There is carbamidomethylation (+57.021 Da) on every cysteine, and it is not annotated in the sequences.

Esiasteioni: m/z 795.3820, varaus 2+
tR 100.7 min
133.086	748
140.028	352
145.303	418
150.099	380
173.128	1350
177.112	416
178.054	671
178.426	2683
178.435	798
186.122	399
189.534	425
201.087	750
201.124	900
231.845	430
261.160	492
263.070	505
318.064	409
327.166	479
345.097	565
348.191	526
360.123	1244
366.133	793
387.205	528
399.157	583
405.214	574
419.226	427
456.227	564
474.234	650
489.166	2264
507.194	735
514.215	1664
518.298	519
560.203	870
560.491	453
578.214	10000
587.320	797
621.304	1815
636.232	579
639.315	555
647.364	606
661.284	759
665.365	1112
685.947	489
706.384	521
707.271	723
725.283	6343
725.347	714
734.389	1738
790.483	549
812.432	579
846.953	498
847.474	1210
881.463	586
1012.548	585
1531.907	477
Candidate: SIFSGFLLFPDM[Oxidation]EA
Probability correct: 90%
Molecular formula: C75H108N14O22S
Calculated monoisotopic mass: 1588.7483 Da
Error: +0.7 ppm
Share of listed intensity explained: 65%
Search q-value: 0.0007
Protein: Complement C1q subcomponent subunit B (C1QB, P02746)
Residues: 240-253
Cleavage: one end was not made by the enzyme
Order not shown by the fragments: S1-I2, S4-F6, P10-D11, M12-A14
Peak assignments:
| m/z | ion |
|---|---|
| 366.133 | y3 |
| 578.214 | y5 |
| 725.283 | y6 |
| 201.124 | b2 |
| 348.191 | b3 |
| 639.315 | b6 |
| 1012.548 | b9 |
| 201.087 | y2-H2O |
| 514.215 | y5-CH4SO |
| 560.203 | y5-H2O |
| 661.284 | y6-CH4SO |
| 707.271 | y6-H2O |
| 474.234 | b5-H2O |
| 621.304 | b6-H2O |
| 734.389 | b7-H2O |
| 847.474 | b8-H2O |
| 173.128 | a2 |
| 261.160 | int. IF |
| 263.070 | int. DM[Oxidation] |
| 360.123 | int. PDM[Oxidation] |
| 405.214 | int. IFSG |
| 489.166 | int. PDM[Oxidation]E |
| 507.194 | int. FPDM[Oxidation] |

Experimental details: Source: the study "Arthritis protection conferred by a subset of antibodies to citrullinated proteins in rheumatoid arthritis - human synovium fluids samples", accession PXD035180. Sampled organism(s): Homo sapiens. Enzyme used for proteolysis: trypsin. Peptides were fragmented with HCD and the spectra were recorded on Orbitrap Fusion Lumos.